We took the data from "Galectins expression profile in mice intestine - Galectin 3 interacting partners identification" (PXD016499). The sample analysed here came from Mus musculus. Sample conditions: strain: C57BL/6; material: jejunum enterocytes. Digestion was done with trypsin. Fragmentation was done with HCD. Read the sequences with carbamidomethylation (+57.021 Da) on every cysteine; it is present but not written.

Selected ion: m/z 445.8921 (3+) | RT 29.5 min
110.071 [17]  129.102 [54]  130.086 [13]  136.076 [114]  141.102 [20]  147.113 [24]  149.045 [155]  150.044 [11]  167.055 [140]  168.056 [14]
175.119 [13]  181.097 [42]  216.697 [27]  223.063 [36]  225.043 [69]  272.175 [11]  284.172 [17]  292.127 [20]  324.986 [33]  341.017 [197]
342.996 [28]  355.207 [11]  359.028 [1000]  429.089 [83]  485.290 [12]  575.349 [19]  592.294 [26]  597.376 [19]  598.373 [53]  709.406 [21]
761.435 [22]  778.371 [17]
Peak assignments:
- y1, 147.113
- y1-18, 129.102
- y1-17, 130.086
- b2-64, 181.097
- immonium Y, 136.076
ID: M(ox)PTPPSYKVGDK
Confidence in the match: 60%
Alternatives: something else (prob. 40%)